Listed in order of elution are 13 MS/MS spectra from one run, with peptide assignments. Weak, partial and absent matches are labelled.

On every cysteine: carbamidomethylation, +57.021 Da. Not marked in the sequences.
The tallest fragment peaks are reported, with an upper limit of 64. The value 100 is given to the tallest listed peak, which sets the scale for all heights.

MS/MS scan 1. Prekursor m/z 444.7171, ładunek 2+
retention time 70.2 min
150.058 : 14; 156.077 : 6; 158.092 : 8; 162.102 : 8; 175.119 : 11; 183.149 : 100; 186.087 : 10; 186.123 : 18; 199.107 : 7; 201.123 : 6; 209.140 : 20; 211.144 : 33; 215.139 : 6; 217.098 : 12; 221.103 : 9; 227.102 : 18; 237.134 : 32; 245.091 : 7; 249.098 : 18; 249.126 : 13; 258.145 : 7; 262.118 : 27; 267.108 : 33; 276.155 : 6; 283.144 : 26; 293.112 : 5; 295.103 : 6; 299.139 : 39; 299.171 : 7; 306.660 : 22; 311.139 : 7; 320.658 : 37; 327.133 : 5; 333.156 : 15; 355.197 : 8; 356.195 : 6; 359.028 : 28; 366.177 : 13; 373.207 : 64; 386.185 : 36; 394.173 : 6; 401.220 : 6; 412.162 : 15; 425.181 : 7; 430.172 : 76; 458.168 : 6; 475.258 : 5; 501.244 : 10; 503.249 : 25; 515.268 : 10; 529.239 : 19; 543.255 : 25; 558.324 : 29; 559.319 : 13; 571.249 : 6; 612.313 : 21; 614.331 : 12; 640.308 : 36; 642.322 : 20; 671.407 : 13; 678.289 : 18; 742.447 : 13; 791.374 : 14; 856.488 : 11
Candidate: no reliable match
Several fragments fit a peptide of similar m/z: YYFNAIGKPEK, 3+, precursor 443.90. Ions: y2 276.155, b2 327.133, y3 373.207, y5 558.324, y6 671.407, y7 742.447, y8 856.488

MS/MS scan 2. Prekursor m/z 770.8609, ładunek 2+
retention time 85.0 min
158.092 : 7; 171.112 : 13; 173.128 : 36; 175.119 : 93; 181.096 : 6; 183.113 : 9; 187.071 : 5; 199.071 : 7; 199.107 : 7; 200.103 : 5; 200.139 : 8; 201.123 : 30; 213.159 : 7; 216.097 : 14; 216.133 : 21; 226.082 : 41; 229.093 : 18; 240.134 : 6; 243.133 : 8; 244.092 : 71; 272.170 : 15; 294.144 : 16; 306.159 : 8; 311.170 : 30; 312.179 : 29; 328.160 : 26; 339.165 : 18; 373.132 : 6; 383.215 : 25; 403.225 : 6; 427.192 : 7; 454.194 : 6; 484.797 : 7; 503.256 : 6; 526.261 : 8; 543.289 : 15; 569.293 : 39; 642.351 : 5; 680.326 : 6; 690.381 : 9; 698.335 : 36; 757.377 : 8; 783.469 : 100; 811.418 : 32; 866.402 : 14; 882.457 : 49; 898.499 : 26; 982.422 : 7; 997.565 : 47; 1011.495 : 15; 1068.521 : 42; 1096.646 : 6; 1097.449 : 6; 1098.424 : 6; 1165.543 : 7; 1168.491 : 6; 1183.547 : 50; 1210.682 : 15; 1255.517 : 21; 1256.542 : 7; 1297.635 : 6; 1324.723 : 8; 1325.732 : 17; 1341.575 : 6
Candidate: none found
Several fragments fit a peptide of similar m/z: ENIDGEALEWAHR, 2+, precursor 770.36. Ions: y1 175.119, b2 244.092, y2 312.179, y3 383.215, y4 569.293, y5 698.335, y6 811.418, y7 882.457, y8 1011.495, y9 1068.521, y10 1183.547

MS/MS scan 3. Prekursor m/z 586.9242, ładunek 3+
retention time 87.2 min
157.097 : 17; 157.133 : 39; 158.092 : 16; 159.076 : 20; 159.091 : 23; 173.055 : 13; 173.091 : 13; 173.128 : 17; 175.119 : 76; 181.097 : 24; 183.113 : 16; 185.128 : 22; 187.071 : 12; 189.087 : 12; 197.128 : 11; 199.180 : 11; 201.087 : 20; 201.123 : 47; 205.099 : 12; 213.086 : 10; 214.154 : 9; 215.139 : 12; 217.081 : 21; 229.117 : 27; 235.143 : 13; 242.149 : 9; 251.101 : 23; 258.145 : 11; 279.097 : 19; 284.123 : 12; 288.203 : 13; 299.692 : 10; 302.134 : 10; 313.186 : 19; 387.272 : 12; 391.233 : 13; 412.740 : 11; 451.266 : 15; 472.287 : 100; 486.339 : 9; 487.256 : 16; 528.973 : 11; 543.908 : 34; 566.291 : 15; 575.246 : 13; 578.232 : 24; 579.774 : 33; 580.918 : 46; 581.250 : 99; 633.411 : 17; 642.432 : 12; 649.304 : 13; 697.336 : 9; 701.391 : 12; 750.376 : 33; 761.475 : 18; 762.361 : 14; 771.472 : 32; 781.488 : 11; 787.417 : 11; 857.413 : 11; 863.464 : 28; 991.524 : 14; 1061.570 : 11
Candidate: no reliable match

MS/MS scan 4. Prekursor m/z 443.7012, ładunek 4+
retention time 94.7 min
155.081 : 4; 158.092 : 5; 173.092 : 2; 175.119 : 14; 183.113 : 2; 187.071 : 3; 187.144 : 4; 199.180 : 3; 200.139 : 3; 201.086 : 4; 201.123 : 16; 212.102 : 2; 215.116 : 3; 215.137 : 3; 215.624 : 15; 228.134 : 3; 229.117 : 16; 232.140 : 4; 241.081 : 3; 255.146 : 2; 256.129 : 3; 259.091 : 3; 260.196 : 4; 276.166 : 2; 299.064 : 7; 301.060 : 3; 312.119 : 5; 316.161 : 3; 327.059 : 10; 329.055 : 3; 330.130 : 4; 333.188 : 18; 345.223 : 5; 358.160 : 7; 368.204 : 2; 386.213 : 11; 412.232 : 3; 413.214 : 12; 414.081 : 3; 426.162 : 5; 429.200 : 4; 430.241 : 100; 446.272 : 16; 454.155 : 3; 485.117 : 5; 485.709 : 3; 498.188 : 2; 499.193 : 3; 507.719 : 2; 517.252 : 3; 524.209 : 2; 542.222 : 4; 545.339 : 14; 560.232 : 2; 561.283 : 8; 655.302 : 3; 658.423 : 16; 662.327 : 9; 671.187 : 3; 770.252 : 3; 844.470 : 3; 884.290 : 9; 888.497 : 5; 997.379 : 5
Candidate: unassigned
Several fragments fit a peptide of similar m/z: DGGTQTILVTLGR, 3+, precursor 444.25. Ions: y1 175.119, y2 232.140, y3 345.223, y4 446.272, y5 545.339, b6 560.232, y6 658.423

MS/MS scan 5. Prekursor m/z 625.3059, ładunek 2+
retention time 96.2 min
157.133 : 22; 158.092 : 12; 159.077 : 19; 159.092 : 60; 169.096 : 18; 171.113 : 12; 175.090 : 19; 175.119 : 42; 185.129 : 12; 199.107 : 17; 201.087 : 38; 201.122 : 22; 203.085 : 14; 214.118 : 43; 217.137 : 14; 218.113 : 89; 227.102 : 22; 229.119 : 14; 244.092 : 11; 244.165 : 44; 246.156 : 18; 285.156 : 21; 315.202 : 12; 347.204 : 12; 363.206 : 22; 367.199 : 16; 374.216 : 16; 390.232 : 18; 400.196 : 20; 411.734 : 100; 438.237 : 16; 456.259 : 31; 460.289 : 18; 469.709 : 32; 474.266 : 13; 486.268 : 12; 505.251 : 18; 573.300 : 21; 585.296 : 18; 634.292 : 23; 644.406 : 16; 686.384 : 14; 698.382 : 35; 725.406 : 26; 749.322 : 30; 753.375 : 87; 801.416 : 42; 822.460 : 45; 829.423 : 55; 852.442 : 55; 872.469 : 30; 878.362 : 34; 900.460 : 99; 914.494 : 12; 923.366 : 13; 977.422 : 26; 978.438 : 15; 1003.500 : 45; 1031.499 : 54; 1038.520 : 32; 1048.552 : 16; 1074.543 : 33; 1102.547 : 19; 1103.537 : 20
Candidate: ARIDELMAMAQ at M+1, probability 90%
Peak labels:
m/z 201.087: y2-17
m/z 218.113: y2
m/z 456.259: b4
m/z 585.296: b5
m/z 698.382: b6
m/z 829.423: b7
m/z 872.469: a8
m/z 900.460: b8
m/z 1003.500: a9
m/z 1031.499: b9
Likely also present: QGVVAVNGTMLDLSGNAPK, 3+, precursor 624.33. Ions: y2 244.165, b3 285.156, y3 315.202, y5 486.268, y6 573.300, y7 686.384, y9 914.494

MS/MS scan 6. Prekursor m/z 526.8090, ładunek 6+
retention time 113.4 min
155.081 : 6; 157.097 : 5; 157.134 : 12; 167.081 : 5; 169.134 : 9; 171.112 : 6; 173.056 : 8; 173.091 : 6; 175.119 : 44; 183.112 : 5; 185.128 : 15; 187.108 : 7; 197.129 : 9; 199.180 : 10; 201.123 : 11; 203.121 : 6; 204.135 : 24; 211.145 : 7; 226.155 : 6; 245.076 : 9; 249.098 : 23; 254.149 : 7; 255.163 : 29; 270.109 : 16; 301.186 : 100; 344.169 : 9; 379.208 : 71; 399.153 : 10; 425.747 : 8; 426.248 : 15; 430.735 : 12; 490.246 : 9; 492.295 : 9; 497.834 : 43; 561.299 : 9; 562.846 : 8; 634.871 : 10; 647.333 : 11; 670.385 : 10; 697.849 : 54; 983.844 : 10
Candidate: unknown

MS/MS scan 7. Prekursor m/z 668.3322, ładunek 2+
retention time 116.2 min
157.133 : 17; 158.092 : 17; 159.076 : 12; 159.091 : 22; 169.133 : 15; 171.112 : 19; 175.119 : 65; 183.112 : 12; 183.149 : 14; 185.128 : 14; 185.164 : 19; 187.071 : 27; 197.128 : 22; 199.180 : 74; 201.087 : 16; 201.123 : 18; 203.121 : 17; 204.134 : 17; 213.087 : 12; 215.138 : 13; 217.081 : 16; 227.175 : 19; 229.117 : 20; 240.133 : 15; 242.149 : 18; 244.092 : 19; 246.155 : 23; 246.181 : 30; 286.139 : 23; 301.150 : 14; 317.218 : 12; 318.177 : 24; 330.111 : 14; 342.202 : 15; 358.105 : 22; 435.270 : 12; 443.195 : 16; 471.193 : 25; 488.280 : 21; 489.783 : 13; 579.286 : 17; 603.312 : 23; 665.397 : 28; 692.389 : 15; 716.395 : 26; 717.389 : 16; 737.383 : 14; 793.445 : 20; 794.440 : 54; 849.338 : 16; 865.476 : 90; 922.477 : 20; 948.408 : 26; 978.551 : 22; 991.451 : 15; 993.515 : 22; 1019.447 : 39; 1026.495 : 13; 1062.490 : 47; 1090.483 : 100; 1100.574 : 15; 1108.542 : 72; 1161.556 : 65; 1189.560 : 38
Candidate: unidentified

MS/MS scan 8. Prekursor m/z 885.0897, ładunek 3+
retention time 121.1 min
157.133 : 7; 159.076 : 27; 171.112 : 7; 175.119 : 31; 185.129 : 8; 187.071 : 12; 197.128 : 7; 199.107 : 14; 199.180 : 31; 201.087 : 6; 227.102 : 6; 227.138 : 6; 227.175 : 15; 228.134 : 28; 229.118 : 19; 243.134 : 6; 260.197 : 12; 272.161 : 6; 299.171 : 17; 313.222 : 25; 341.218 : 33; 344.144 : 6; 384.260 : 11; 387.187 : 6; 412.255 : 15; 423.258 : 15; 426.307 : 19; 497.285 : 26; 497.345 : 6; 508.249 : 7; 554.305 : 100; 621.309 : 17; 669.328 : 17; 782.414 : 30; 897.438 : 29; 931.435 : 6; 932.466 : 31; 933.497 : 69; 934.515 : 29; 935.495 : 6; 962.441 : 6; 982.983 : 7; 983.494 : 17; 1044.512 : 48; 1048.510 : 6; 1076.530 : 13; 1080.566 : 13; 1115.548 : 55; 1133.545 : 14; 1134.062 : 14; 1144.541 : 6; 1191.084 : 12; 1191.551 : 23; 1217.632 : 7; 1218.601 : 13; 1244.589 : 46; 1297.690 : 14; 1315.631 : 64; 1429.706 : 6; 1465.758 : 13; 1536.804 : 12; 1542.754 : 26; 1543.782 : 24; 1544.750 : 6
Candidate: unknown
Several fragments fit a peptide of similar m/z: SAIDDGETPTEATFHFPGGLADYLK, 3+, precursor 884.75. Ions: b2 159.076, y2 260.197, b3 272.161, b4 387.187, y3 423.258, y10 1080.566, y11 1217.632

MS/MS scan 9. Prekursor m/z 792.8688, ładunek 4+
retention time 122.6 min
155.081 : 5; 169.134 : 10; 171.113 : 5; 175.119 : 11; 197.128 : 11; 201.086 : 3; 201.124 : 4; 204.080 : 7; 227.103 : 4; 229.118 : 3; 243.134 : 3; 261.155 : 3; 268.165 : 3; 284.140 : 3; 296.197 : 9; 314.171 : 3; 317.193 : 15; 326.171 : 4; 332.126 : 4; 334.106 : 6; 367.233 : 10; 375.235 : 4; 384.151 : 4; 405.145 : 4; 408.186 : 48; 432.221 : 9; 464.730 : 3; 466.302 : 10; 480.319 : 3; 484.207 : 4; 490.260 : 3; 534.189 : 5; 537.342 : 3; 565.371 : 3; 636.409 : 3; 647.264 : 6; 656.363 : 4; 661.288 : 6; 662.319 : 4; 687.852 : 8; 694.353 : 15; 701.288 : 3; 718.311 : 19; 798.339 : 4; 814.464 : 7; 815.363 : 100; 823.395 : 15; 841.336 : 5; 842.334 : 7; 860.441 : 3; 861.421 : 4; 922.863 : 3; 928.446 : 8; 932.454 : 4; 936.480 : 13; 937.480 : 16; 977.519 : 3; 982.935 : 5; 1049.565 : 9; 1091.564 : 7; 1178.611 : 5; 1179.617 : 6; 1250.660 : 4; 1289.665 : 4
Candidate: no confident match

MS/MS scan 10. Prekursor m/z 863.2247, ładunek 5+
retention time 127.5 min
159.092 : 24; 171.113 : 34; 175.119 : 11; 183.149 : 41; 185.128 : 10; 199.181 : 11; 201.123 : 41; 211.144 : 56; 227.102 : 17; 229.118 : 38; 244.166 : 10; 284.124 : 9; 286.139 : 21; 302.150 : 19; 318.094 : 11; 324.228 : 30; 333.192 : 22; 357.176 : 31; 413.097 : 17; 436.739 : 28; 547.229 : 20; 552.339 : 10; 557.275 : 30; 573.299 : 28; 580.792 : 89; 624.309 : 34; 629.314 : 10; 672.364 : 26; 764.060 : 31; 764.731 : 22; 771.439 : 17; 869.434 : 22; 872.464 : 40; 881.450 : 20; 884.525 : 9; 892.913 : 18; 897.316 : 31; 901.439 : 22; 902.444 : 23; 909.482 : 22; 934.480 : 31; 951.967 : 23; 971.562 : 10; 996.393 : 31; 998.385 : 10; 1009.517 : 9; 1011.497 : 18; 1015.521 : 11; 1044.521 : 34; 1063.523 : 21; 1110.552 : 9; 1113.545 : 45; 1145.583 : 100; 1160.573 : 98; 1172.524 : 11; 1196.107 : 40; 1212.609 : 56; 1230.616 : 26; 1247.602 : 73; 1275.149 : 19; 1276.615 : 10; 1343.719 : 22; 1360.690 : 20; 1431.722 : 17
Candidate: none found
Several fragments fit a peptide of similar m/z: VAMLEHSIYSVISPEGCASILWK, 3+, precursor 864.11. Ions: b2 171.113, y2 333.192, b8 881.450, y8 934.480, b9 1044.521, y9 1063.523, y10 1160.573, b11 1230.616, y11 1247.602, y12 1360.690

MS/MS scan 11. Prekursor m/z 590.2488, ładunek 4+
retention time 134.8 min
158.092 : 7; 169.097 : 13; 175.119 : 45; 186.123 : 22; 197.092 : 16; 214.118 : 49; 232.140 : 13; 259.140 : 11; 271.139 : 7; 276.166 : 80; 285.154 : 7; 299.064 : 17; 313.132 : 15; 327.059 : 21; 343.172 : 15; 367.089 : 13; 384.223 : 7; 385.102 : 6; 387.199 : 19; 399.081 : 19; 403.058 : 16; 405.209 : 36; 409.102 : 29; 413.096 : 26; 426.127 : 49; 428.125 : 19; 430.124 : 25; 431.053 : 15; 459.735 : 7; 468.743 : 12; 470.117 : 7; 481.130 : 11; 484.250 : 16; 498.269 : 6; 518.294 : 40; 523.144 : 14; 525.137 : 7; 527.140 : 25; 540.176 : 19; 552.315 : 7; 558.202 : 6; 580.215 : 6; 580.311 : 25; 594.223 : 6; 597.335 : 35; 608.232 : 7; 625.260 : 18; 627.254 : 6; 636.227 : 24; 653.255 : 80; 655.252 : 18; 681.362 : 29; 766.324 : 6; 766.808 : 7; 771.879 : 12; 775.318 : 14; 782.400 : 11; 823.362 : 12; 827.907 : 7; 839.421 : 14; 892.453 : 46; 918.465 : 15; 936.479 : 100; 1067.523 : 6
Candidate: none found

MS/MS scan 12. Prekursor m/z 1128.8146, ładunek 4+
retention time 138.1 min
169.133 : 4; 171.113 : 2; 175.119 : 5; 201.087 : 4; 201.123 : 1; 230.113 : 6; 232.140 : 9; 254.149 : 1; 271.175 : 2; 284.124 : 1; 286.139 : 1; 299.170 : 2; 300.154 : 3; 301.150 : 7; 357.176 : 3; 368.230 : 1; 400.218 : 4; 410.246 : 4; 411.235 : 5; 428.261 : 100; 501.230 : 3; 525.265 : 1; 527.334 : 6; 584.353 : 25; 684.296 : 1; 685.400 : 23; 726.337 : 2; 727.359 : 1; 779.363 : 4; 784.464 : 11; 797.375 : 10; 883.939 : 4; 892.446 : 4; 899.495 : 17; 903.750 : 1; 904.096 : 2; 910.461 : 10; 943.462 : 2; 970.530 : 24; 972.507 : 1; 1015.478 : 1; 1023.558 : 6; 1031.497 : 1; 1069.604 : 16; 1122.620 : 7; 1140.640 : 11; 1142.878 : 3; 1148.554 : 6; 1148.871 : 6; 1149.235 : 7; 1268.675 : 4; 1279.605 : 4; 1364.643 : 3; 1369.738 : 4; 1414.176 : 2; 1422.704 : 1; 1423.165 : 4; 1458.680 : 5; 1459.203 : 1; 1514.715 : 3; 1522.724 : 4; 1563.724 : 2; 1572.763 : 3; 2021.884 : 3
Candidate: none found

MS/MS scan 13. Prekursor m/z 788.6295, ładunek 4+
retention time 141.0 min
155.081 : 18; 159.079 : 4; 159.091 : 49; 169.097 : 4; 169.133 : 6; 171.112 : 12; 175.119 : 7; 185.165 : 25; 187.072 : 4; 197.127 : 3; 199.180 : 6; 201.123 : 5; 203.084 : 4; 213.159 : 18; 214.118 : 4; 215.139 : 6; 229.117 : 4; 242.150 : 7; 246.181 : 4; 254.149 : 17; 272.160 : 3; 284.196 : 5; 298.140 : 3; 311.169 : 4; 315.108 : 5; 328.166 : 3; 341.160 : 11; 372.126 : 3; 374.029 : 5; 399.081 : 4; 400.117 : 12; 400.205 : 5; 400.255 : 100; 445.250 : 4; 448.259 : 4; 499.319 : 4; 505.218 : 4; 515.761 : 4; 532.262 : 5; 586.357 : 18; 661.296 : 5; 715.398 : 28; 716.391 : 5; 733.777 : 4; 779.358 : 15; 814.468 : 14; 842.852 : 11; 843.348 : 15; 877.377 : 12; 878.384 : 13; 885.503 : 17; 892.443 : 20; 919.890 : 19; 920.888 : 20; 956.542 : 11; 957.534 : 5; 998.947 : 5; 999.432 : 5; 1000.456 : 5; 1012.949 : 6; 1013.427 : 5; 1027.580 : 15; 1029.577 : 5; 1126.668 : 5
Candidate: no reliable match

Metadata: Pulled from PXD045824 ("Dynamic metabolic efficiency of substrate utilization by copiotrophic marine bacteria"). Species in the dataset: Alteromonas macleodii and Ruegeria pomeroyi DSS-3. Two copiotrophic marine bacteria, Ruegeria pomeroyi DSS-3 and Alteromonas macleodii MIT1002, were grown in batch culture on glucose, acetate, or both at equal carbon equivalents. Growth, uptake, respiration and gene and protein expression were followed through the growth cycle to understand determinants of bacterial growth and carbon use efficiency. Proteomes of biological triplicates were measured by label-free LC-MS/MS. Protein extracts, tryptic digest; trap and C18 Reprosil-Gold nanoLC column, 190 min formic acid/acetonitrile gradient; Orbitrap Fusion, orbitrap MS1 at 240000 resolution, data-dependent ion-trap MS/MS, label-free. Conditions of this sample: strain: DSS-3; material: cells; medium: acetate. Protein cleavage by trypsin. Instrument | Orbitrap Fusion.